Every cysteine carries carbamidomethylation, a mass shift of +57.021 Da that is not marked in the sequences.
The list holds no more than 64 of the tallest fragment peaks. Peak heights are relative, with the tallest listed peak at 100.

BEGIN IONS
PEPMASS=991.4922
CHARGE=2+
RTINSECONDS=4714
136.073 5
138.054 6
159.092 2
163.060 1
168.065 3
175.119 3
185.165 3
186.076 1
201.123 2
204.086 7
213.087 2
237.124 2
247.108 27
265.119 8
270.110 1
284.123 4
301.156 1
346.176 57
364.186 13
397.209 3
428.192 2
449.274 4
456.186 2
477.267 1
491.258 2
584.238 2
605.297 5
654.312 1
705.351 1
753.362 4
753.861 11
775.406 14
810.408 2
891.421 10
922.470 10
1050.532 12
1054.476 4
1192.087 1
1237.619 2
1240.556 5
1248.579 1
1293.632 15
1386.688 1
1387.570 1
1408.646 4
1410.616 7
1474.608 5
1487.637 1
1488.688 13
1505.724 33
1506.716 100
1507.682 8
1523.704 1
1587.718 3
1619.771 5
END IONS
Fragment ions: 175.119 [y1], 491.258 [y4], 605.297 [y5], 775.406 [y7], 922.470 [y8], 1050.532 [y9], 1293.632 [y11], 1408.646 [y12], 1505.724 [y13], 753.362 [y13^2], 265.119 [b2], 364.186 [b3], 477.267 [b4], 1488.688 [y13-NH3], 247.108 [b2-H2O], 346.176 [b3-H2O], 237.124 [a2], 449.274 [a4], 201.123 [internal TV], 213.087 [internal PD], 270.110 [internal PDG], 456.186 [internal PDGW], 136.073 [imm Y], 159.092 [imm W]
Candidate sequences:
1. YTVIPDGWQFGLNTNTR 0.99
PTMs: none
Theoretical neutral mass: 1980.9694 Da
Mass error: +0.2 ppm
Backbone bonds with an ion: 11 of 16
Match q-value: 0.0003
Protein match: Peptidase A1 domain-containing protein (SMACR_08716, A0A8S8ZJ21)
Location: 446-462
Cleavage: one end was not made by the enzyme

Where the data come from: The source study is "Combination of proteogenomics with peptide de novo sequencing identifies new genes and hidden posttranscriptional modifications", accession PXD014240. Sampled organism(s): Sordaria macrospora. Sample conditions: strain: R19027 (wild type); genotype: wild type; genome: PRJNA391581; material: mycelium; time: 7 days; medium: BMM liquid medium; method: trypsin digestion, pH 8. The proteins were cleaved with trypsin.